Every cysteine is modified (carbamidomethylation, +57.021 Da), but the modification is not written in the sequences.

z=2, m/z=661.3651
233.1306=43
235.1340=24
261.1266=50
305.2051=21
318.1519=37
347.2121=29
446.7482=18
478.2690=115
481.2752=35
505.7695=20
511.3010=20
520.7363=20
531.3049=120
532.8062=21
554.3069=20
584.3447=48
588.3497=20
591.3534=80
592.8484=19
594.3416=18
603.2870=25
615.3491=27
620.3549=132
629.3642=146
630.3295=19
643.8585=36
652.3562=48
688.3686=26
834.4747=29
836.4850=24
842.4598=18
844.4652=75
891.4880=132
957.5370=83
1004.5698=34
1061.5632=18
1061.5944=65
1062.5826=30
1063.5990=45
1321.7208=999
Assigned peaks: 1321.7208 is prec | 629.3642 is prec-64^2 | 891.4880 is y8 | 531.3049 is y10^2 | 478.2690 is y4 | 591.3534 is y5 | 844.4652 is b8 | 1061.5944 is y10 | 261.1266 is b2 | 652.3562 is prec-18^2 | 233.1306 is a2 | 318.1519 is b3 | 1004.5698 is y9 | 834.4747 is y7 | 603.2870 is b6 | 505.7695 is b10-18^2
Peptide matches:
  M[+15.9949]LGIGDKLPSFK | almost certain
Mods: oxidation on M1; Precursor mass error: +3.4 ppm; Share of listed intensity explained: 72%; Bond coverage: 7 of 11; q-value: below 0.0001; Protein: Alkyl hydroperoxide reductase C (ahpC, Q578J3); Protein positions: 1-12; Protein's organism: Brucella abortus; Precursor neutral mass: 1320.716 Da; Order not fixed by the main ion series: M1-L2, P9-K12

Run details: Source species: Brucella abortus. Conditions of this sample: material: cell lysate; extract: Strep-tag affinity pull-down of MpcA (MagStrep XT beads). The proteins underwent trypsin digestion. Instrument: timsTOF Pro.